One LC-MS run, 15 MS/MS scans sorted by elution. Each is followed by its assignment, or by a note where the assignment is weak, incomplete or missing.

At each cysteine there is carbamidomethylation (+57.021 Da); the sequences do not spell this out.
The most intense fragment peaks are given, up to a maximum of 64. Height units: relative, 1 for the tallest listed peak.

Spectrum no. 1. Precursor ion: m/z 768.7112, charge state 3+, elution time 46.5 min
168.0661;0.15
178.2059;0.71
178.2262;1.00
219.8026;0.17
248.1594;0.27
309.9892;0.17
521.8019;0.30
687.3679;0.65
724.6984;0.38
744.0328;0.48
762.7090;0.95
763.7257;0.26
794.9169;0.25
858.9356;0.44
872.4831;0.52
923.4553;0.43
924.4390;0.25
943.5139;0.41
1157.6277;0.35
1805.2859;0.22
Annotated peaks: 248.16: y2 +TK, 687.37: y6, 872.48: y8 +GK, 943.51: y9 +A, 521.80: y10^2 +V, 1157.63: y11 +D, 858.94: y16^2, 923.46: y17^2 +E, 762.71: precursor-H2O^3
What it could be: {"ESK(gg)EEETSIDVAGKPNEVTK": 0.90}
Modifications: a diglycine remnant of ubiquitin on K3 | From protein: Monocarboxylate transporter 1 (SLC16A1, P53985) | Organism: Homo sapiens

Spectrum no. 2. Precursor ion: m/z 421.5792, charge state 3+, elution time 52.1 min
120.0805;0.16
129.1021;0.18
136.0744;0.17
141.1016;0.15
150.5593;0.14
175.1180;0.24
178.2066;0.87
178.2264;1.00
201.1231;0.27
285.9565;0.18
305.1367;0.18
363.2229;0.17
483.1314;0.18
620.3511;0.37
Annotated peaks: 175.12: y1 +R, 620.35: y5, 201.12: b2 +VT, 120.08: imm(F)
What it could be: {"VTVTK(gg)LGQFR": 0.90}
Modifications: a diglycine remnant of ubiquitin on K5 | From protein: DNA repair protein XRCC1 (XRCC1, P18887) | Organism: Homo sapiens

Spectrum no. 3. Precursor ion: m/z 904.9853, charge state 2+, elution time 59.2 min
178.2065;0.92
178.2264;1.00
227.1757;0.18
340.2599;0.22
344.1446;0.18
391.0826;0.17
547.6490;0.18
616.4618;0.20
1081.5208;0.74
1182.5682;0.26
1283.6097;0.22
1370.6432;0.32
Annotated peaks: 1081.52: y8, 1182.57: y9 +T, 1283.61: y10 +T, 1370.64: y11 +S, 227.18: b2 +LL, 340.26: b3 +I
What it could be: {"LLIVSTTPYSEK(gg)DTK": 0.85}
Modifications: a diglycine remnant of ubiquitin on K12 | From protein: RuvB-like 2 (RUVBL2, Q9Y230) | Organism: Homo sapiens

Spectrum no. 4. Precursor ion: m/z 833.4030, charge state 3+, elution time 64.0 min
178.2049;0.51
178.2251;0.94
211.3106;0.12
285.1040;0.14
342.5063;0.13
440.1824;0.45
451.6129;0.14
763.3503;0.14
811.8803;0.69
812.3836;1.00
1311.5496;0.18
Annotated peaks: 811.88: y13^2, 763.35: b7, 812.38: y13^2 iso1
What it could be: {"YSQAIEALPPDK(gg)YGQNESFAR": 0.60}

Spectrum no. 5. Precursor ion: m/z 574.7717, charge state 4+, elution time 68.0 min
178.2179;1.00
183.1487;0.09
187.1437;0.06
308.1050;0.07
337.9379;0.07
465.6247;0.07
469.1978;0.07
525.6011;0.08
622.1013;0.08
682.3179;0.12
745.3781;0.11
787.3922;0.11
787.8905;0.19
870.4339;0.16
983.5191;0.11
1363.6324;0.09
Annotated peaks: 870.43: y7, 983.52: y8 +I, 1363.63: y11 +GCY, 682.32: y11^2, 787.39: y13^2 +PI, 308.11: b2 +FC, 787.89: y13^2 iso1
What it could be: {"FCNPGFPIGCYITDK(gg)GHAK": 0.90}
Modifications: a diglycine remnant of ubiquitin on K15 | From protein: Transmembrane 9 superfamily member 2 (TM9SF2, Q99805) | Organism: Homo sapiens

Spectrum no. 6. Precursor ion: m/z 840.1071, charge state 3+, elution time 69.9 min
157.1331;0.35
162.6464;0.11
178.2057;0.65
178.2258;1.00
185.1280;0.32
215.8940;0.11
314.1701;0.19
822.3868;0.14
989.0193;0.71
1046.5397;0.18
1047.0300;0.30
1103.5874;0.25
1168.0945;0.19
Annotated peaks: 989.02: y16^2, 1046.54: y17^2 +D, 185.13: b2 +AL, 314.17: b3 +E, 157.13: a2
What it could be: {"ALELDPDNETYK(gg)SNLKIAELK": 0.30, "ALELDPDNETYKSNLK(gg)IAELK": 0.25}
The fragments leave the site open.

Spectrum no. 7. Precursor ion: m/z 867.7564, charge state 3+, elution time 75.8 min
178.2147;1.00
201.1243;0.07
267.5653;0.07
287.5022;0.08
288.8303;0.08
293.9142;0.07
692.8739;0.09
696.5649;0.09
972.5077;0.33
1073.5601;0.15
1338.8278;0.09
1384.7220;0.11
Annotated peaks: 972.51: y7, 1073.56: y8 +T, 1384.72: y11 +PTL, 692.87: y11^2
What it could be: {"ALSDDGVSDLEDPTLTPLK(gg)DTER": 0.60}

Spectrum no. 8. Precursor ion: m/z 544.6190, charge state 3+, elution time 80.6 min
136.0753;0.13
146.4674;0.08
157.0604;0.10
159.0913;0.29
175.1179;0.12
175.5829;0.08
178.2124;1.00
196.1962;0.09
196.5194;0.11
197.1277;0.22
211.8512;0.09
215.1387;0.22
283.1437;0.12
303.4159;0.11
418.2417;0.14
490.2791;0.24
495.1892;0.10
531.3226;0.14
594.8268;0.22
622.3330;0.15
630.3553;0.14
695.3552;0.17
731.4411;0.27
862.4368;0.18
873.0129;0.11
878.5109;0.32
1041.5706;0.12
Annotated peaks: 175.12: y1 +R, 418.24: y3 +KD, 531.32: y4 +I, 731.44: y6 +SI, 878.51: y7 +F, 1041.57: y8 +Y, 594.83: y9^2 +F, 695.36: y11^2 +SN, 215.14: a2, 136.08: imm(Y)
What it could be: {"ELSNFYFSIIKDR": 0.99}
Modifications: none | From protein: Isoleucine--tRNA ligase, mitochondrial (IARS2, Q9NSE4) | Organism: Homo sapiens

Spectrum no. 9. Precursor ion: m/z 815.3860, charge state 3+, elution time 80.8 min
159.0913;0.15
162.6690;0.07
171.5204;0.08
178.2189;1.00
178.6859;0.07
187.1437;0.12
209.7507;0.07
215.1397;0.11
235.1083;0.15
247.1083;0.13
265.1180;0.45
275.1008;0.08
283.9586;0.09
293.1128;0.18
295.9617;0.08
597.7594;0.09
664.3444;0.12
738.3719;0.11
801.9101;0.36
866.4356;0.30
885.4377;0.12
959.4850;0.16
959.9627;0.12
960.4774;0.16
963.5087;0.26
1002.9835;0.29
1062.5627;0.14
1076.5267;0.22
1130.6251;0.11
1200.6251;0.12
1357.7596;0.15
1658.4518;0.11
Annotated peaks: 664.34: y6, 963.51: y8 +GK(gg), 1062.56: y9 +V, 801.91: y14^2, 866.44: y15^2 +E, 959.49: y16^2 +W, 1002.98: y17^2 +S, 1076.53: y18^2 +F, 293.11: b2 +EY, 275.10: b2-H2O, 265.12: a2, 235.11: internal FS, 159.09: imm(W)
What it could be: {"EYFSWEGAFQHVGK(gg)AFNQGK": 0.80, "EYFSWEGAFQHVGKAFNQGK(gg)": 0.10}
The fragments leave the site open.
From protein: Elongation factor 1-gamma (EEF1G, P26641) | Organism: Homo sapiens

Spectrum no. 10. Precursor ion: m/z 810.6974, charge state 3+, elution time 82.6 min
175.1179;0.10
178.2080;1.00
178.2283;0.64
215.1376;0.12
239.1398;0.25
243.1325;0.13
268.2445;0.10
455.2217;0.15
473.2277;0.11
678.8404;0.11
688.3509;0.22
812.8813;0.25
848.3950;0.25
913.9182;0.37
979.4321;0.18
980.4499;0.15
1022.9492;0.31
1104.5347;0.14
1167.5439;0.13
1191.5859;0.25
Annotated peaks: 175.12: y1 +R, 1191.59: y9, 812.88: y12^2 +CCL, 848.40: y13^2 +A, 913.92: y14^2 +M, 979.43: y15^2 +M, 1022.95: y16^2 +S, 473.23: b4, 239.14: b2-H2O, 455.22: b4-H2O, 215.14: internal LE-CO, 243.13: internal LE
What it could be: {"(ac)-TLESMMACCLSDEVK(gg)ESKR": 0.55, "(ac)-TLESMMACCLSDEVKESK(gg)R": 0.35}
The fragments leave the site open.
From protein: Guanine nucleotide-binding protein subunit alpha-11 (GNA11, P29992) | Organism: Homo sapiens

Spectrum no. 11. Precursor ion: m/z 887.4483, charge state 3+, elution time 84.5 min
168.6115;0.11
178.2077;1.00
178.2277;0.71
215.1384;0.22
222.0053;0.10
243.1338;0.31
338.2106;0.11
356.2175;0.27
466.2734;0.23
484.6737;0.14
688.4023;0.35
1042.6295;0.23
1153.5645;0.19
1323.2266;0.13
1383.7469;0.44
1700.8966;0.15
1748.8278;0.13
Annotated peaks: 688.40: y5, 1042.63: y9, 1383.75: y12 +PED, 243.13: b2 +EI, 356.22: b3 +I, 338.21: b3-H2O, 215.14: a2
What it could be: {"EIILVDDYSNDPEDGALLGK(gg)IEK": 0.55}

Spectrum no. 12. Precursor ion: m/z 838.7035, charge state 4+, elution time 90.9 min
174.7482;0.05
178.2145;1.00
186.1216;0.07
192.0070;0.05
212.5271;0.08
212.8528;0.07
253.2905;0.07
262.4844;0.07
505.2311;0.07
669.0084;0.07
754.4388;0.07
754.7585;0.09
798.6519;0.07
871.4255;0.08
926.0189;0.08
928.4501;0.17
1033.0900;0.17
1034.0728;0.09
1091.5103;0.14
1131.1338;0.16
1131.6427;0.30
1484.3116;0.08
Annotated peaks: 926.02: y16^2, 1033.09: y18^2 +TL, 1131.13: y20^2 +PV, 754.44: y20^3, 871.43: b7, 928.45: b8 +G, 1091.51: b9 +Y, 1131.64: y20^2 iso1
What it could be: {"KQDLEAWGYPVTLQVYHGLLSFTVHPKPK": 0.60}

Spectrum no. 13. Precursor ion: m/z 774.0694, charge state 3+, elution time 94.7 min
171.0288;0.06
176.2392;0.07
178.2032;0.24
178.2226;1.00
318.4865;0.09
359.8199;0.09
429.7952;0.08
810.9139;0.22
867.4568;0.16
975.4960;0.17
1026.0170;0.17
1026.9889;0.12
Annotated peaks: 810.91: y12^2, 867.46: y13^2 +I, 975.50: y15^2 +SE, 1026.02: y16^2 +T
What it could be: {"VGLTSEILNSFEHEFLSK(gg)R": 0.60}

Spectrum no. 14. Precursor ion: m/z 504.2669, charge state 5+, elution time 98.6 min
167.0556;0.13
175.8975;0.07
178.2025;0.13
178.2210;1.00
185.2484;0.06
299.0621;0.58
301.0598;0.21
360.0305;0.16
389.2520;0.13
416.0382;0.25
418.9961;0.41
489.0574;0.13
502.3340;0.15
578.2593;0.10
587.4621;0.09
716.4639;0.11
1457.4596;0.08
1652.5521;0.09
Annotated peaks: 389.25: y2 +K(gg)K, 502.33: y3 +L, 716.46: y5 +TL, 578.26: b9^2
What it could be: {"YSFHDVKDYIQEYLTLLK(gg)K": 0.55}

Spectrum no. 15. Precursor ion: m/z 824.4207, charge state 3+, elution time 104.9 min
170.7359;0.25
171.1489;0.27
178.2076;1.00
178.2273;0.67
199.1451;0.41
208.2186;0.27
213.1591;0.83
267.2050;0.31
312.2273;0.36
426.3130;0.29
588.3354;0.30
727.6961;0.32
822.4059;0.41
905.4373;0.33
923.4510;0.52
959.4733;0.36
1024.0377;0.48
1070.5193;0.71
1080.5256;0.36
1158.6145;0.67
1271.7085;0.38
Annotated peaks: 822.41: y7, 923.45: y8 +T, 1070.52: y9 +F, 1080.53: y19^2, 199.15: b2 +VV, 312.23: b3 +L, 905.44: y8-H2O, 171.15: a2
What it could be: {"VVLAAASHFFNLMFTTNMLESK": 0.60}

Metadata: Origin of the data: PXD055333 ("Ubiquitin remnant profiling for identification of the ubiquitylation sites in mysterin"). The sample comes from Homo sapiens. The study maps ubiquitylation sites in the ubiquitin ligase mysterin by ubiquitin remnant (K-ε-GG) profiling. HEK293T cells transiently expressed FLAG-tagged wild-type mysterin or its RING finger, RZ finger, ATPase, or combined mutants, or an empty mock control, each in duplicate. Sample conditions: strain: HEK293T; material: cells; genotype: mysterin RING finger and RZ finger mutant (H4014N/H4509A) overexpression; extract: K-ε-GG ubiquitin remnant peptide enrichment. The sample was digested using trypsin. Spectra from Orbitrap Fusion Lumos, fragmentation method HCD.